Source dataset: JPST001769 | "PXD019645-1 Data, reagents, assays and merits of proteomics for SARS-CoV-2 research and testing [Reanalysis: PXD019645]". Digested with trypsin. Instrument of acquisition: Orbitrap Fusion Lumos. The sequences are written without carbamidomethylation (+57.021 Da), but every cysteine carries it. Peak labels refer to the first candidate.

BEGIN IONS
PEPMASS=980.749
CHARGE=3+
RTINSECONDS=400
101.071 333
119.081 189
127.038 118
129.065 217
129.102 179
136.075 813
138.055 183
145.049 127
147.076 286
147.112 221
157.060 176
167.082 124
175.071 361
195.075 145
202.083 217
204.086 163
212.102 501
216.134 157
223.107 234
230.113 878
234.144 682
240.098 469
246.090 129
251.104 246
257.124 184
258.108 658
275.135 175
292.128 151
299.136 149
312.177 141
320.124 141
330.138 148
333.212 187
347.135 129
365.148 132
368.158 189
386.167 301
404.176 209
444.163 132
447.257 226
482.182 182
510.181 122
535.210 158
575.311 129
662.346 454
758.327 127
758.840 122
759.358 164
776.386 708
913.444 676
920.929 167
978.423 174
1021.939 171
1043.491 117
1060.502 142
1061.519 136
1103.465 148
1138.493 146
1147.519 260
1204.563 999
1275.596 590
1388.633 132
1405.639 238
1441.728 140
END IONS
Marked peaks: 101.071 imm Q, 129.065 internal AG, 129.102 y1-H2O, 136.075 imm Y, 147.076 a2, 147.112 y1, 157.060 b2-H2O, 175.071 b2, 202.083 internal NS, 212.102 internal TQ-H2O, 216.134 y2-H2O, 223.107 internal SY-CO, 230.113 internal TQ, 234.144 y2, 246.090 internal MN, 251.104 internal SY, 258.108 b3-H2O, 292.128 internal YQ, 330.138 internal NSQ, 333.212 y3, 386.167 b4-H2O, 404.176 b4, 447.257 y4, 535.210 b5, 575.311 y5, 662.346 y6, 759.358 y7-NH3, 776.386 y7, 913.444 y8, 1043.491 y9-NH3, 1060.502 y9, 1204.563 y11, 1275.596 y12
ID: SSTQMNSYSDSGYQEAGSFHNSQNVSK
ID confidence: 0.99
Elemental formula: C120H178N36O49S
Matched intensity: 69%
Bonds covered: 14 of 26
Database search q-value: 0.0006
Neutral mass: 2939.225 Da
Residues whose order the peaks leave open: T3-Q4, N6-E15, G17-S18